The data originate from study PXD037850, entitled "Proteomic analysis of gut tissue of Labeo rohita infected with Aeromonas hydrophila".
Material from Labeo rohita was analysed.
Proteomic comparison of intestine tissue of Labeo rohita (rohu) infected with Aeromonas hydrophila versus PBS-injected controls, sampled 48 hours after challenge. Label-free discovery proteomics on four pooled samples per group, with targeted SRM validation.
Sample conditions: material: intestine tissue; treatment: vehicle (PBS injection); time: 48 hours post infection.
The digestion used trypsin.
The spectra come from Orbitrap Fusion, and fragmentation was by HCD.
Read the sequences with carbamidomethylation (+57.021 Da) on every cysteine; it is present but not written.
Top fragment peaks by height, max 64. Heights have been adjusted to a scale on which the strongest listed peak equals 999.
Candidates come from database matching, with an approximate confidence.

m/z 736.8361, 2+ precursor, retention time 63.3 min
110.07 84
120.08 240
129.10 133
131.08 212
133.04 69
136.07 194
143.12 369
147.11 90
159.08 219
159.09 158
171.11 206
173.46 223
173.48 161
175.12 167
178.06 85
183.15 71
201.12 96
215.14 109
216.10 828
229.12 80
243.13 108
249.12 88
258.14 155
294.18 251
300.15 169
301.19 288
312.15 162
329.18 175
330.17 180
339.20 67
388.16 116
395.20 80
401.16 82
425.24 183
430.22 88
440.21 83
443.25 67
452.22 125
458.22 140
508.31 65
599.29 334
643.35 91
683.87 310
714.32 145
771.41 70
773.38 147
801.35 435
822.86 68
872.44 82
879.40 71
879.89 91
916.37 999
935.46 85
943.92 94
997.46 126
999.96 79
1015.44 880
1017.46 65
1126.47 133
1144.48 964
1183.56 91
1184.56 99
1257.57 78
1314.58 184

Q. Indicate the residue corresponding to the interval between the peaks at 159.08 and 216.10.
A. The gap amounts to 57.02; the matching residue is glycine (G) at residue mass 57.02.

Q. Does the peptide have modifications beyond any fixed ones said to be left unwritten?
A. No modifications to list.

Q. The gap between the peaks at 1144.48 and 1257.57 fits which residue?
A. The residue mass of leucine or isoleucine (L/I) is 113.08, which matches the gap of 113.09.

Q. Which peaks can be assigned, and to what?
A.
175.12: y1 +R
395.20: y3 +GY
452.22: y4 +G
599.29: y5 +F
714.32: y6 +D
801.35: y7 +S
916.37: y8 +D
1015.44: y9 +V
1144.48: y10 +E
1257.57: y11 +L
1314.58: y12 +G
159.08: b2 +SA
216.10: b3 +G
329.18: b4 +L
458.22: b5 +E
1126.47: y10-H2O
440.21: b5-H2O
131.08: a2
301.19: a4
430.22: a5
143.12: int. GL-CO
171.11: int. GL
201.12: int. EV-CO
215.14: int. LE-CO
229.12: int. EV
243.13: int. LE
300.15: int. GLE
120.08: F immonium
136.07: Y immonium

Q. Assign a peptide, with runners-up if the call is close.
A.
1) SAGLEVDSDFGGYR [99%]

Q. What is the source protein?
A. Apoptosis-inducing factor 1, mitochondrial (ROHU_018357, A0A498NF81), residues 692 to 705 (other genes whose proteins hold it: 2).

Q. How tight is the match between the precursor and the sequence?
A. The theoretical m/z is 736.8362, which gives an error of -0.2 ppm.